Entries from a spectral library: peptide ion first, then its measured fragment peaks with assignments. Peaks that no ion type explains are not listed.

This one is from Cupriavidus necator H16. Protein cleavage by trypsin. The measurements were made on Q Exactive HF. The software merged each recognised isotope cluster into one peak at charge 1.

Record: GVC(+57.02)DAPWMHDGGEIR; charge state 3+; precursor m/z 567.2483
102.055 (18) Imm-E
104.053 (35) Imm-M
110.072 (154) Imm-H
112.087 (11) Imm-R-17
129.102 (999) a2
133.043 (453) Imm-C(cam)
141.102 (50) AP-28 internal
157.097 (145) b2
158.092 (16) y1-17
159.076 (27) DA-28 internal
159.092 (67) Imm-W
169.097 (39) AP internal
175.119 (121) y1
187.071 (25) DA internal
248.069 (28) C(+57.02)D-28 internal
253.095 (14) HD internal
256.144 (135) PW-28 internal
276.065 (224) C(+57.02)D internal
284.140 (190) PW internal
288.203 (202) y2
317.127 (17) b3
347.103 (121) C(+57.02)DA internal
355.175 (12) APW internal
392.192 (15) y7^2
415.179 (27) PWM internal
531.288 (185) y5
550.749 (18) y9^2
634.792 (18) y11^2
646.316 (122) y6
783.374 (199) y7
914.413 (196) y8
1100.491 (73) y9
1197.547 (168) y10
1543.639 (29) y13
Estimated probability: 99%